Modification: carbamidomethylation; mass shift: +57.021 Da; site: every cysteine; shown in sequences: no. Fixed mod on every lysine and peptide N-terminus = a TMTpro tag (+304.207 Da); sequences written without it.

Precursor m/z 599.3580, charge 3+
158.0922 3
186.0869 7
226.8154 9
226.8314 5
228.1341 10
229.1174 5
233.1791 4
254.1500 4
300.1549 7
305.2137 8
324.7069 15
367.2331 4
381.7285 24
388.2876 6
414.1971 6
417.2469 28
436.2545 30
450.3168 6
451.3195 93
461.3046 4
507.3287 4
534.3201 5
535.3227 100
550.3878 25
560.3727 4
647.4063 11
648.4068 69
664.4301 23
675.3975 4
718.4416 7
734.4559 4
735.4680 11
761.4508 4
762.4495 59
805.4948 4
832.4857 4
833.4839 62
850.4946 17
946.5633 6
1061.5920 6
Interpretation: MVINALN(+0.98)ANVK
Match probability: 99%
Runners-up: none in contention
Mods: deamidation on N7 | Molecular formula: C67[13C]14H140N16[15N]4O22S | Mass error: -0.1 ppm | Cleavages seen: 10 of 10 | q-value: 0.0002 | Neutral mass: 1795.052 Da | Stretches of unproven order: none
Marked peaks: 535.3227 = b2, 451.3195 = y1, 648.4068 = b3, 833.4839 = b5, 762.4495 = b4, 436.2545 = b1, 550.3878 = y2, 664.4301 = y3, 850.4946 = y5, 647.4063 = y3-NH3, 735.4680 = y4, 228.1341 = internal-IN, 305.2137 = tag ion, 300.1549 = internal-ALN(+0.98), 186.0869 = internal-NA, 718.4416 = y4-NH3, 414.1971 = internal-NALN(+0.98), 1061.5920 = b7, 946.5633 = b6, 229.1174 = internal-LN(+0.98), 805.4948 = a5, 507.3287 = a2, 734.4559 = a4, 158.0922 = internal-NA-CO

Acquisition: Digestion: trypsin. Data were collected on Orbitrap Fusion Lumos.